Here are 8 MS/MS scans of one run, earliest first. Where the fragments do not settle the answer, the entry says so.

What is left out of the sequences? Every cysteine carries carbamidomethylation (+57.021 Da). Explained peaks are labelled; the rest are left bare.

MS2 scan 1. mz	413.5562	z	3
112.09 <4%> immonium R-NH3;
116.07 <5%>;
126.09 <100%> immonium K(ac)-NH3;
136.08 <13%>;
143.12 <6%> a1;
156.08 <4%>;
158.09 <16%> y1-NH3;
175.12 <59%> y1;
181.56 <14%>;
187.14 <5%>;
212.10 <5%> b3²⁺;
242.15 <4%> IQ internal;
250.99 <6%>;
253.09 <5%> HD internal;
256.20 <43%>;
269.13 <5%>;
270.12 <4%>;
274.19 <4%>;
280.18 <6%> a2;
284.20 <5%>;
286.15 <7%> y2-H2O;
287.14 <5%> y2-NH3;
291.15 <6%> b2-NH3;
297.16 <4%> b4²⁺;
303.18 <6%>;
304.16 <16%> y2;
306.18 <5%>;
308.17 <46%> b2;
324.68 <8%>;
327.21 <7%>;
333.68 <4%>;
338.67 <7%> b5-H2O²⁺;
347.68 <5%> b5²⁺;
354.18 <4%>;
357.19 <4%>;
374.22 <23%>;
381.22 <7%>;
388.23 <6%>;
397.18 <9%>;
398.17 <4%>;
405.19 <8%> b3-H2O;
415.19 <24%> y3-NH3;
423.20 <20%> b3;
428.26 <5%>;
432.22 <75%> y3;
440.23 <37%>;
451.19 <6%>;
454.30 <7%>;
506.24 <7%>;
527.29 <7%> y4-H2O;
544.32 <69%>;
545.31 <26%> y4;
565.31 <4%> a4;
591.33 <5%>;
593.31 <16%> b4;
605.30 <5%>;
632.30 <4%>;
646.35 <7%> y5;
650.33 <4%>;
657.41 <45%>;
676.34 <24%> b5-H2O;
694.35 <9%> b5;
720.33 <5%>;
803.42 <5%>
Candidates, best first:
#1 K(ac)HDK(ac)TIQER | 90%
PTMs: acetylation on K1 and acetylation on K4; Molecular formula: C52H87N17O18

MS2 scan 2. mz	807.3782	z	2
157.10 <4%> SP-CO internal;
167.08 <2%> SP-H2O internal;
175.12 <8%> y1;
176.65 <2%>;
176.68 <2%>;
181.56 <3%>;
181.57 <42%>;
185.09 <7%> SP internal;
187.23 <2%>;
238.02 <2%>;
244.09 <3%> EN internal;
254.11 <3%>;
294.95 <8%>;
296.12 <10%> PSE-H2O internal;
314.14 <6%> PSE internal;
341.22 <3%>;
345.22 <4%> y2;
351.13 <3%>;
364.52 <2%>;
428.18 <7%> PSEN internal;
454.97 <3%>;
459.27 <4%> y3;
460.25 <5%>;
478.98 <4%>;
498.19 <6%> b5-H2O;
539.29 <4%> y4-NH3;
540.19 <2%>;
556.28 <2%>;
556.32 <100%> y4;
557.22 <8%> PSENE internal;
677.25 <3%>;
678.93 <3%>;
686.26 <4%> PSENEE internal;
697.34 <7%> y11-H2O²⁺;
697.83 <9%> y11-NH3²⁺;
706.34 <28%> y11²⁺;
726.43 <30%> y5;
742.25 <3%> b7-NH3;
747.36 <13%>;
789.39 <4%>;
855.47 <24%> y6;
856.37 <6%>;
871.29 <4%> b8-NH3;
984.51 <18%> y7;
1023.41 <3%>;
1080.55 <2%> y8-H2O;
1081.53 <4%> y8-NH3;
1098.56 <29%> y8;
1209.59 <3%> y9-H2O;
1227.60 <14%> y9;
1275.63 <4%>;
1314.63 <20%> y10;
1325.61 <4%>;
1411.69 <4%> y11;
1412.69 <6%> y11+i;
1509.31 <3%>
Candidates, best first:
#1 DSPSENEEK(ac)PNK(ac)R | 90%
PTMs: acetylation on K9 and acetylation on K12; Molecular formula: C65H104N20O28

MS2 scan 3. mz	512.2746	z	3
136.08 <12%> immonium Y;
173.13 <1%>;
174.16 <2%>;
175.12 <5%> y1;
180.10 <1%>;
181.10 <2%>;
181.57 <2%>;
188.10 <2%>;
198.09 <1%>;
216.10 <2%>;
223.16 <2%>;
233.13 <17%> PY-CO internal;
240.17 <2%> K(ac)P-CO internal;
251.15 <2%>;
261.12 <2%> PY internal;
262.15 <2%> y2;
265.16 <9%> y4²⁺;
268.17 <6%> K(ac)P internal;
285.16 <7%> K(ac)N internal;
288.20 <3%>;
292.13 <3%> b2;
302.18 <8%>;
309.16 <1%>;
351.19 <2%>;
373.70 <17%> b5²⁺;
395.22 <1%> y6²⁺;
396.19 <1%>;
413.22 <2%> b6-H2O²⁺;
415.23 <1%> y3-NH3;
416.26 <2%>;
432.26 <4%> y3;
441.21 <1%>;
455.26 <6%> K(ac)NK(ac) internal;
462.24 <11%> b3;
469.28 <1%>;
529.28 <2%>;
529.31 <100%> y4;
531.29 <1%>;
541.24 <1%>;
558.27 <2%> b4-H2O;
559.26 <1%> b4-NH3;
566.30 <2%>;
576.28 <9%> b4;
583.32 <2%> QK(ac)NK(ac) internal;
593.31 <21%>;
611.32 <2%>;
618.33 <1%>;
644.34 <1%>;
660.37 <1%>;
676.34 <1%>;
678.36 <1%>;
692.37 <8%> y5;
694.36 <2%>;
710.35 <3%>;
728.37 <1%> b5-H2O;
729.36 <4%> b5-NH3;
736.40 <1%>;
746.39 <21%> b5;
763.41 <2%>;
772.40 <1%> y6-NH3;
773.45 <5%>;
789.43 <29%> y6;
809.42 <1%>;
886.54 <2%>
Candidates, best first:
#1 YQK(ac)NK(ac)PYPK(ac)SR | 85%
PTMs: acetylation on K3, acetylation on K5 and acetylation on K9; Molecular formula: C70H107N19O20

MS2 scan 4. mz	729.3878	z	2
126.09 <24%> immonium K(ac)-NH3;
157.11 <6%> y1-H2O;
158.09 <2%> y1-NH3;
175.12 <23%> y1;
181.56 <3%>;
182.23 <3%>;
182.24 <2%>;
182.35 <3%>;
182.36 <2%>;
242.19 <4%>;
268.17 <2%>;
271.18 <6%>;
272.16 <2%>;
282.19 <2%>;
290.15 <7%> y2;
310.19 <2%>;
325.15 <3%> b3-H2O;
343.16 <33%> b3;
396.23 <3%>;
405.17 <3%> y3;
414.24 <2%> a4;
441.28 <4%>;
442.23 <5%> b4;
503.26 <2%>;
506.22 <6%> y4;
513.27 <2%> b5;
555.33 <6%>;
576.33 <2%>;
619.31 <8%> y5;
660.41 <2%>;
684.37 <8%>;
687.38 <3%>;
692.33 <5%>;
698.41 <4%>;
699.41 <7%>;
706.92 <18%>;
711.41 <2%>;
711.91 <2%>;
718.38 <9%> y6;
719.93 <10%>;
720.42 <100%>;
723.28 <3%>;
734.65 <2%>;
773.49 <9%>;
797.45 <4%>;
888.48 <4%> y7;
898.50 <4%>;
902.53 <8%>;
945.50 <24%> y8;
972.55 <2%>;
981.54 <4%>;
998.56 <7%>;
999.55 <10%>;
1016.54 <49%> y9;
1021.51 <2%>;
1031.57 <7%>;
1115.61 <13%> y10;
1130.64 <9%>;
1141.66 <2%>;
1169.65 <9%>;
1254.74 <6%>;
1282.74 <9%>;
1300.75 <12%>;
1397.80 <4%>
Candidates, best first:
#1 GDK(ac)VAGK(ac)VLTDDR | 90%
PTMs: acetylation on K3 and acetylation on K7; Molecular formula: C61H104N18O23

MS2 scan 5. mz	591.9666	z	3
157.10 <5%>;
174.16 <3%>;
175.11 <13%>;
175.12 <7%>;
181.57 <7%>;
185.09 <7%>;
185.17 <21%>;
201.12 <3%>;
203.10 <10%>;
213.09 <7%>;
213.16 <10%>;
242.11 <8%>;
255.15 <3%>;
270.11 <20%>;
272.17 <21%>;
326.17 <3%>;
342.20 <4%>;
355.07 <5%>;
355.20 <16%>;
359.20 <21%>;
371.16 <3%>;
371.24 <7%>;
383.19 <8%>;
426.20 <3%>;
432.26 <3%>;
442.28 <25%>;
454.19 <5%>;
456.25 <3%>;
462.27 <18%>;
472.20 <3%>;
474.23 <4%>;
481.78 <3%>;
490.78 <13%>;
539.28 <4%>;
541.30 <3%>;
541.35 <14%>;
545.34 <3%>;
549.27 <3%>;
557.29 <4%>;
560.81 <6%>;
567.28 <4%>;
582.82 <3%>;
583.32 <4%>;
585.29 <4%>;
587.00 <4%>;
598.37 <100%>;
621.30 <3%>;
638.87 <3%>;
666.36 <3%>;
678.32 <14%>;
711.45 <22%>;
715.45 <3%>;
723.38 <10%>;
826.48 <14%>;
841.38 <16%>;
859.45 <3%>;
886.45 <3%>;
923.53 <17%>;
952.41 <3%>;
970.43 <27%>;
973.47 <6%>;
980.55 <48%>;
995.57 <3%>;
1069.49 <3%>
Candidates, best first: no confident match

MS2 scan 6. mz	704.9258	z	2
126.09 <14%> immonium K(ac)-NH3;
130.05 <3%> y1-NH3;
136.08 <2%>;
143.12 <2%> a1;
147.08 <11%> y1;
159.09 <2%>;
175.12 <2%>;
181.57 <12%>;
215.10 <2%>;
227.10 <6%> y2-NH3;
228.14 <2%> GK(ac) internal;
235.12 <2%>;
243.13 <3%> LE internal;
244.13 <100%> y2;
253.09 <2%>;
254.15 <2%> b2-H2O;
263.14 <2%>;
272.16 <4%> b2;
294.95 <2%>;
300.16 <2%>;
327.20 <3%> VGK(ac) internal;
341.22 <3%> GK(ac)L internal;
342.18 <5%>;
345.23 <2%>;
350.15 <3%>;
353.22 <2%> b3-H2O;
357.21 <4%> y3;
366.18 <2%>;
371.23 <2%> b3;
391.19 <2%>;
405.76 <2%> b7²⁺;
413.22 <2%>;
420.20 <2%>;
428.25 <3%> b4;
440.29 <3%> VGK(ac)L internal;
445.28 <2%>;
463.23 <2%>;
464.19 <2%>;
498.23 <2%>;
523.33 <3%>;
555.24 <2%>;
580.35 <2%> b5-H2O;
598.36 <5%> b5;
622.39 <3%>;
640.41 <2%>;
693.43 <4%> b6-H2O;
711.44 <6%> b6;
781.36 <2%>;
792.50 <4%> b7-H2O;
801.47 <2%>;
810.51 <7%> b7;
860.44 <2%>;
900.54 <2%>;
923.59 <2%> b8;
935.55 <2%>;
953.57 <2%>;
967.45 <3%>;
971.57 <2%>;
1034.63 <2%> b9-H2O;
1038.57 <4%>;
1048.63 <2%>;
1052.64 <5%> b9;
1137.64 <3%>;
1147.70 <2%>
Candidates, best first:
#1 K(ac)TVGK(ac)LVLEIPQ | 90%
PTMs: acetylation on K1 and acetylation on K5; Molecular formula: C65H113N15O19

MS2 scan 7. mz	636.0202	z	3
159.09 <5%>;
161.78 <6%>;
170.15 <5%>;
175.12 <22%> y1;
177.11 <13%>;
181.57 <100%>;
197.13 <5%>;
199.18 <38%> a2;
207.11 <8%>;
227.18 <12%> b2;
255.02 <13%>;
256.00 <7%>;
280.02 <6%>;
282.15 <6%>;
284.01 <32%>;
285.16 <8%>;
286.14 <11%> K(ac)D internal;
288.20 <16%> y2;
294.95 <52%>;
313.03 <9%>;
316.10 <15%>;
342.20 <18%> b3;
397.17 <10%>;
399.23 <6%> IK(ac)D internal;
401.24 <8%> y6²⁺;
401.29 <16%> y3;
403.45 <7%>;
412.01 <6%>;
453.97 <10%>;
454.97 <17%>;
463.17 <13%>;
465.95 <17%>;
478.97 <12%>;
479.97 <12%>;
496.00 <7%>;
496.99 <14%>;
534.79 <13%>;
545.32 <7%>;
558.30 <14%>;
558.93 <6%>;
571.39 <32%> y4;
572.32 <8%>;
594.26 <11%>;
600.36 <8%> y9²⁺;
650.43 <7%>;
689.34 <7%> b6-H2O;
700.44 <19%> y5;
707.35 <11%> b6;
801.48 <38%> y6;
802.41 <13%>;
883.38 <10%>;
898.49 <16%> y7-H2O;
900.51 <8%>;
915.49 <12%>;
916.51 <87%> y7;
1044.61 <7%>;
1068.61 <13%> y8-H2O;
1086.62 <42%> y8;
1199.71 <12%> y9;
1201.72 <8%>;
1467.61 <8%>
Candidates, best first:
#1 LLDMSFIK(ac)DTEK(ac)ILR | 90%
PTMs: acetylation on K8 and acetylation on K12; Molecular formula: C86H144N20O26S

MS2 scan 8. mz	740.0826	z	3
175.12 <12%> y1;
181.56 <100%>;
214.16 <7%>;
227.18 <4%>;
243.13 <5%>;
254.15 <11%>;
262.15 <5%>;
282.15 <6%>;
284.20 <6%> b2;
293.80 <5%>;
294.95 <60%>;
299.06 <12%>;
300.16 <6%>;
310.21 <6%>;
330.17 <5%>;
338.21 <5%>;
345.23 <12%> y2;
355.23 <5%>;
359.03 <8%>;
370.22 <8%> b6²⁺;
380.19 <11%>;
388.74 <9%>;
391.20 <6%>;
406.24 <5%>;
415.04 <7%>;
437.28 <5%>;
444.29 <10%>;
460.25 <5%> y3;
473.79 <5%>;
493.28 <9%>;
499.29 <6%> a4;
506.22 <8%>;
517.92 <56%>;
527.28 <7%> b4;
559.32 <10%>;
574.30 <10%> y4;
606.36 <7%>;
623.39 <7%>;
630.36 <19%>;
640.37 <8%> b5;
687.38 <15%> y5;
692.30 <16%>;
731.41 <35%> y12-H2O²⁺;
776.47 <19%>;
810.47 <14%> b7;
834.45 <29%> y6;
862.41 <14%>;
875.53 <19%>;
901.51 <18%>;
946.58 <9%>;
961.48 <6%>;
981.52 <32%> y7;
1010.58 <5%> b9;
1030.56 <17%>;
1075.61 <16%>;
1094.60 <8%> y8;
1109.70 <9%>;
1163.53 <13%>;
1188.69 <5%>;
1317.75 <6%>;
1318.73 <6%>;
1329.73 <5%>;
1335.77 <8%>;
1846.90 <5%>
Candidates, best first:
#1 IK(ac)ENIVALSNLFFLNDK(ac)R | 85%
PTMs: acetylation on K2 and acetylation on K17; Molecular formula: C102H164N26O29

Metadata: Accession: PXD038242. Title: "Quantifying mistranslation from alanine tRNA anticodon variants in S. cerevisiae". Taxonomy: Saccharomyces cerevisiae. Recorded for this sample: material: cells; medium: medium lacking leucine and uracil. Enzyme used for proteolysis: trypsin. The mass spectrometer used was Orbitrap Eclipse, with HCD as the fragmentation method.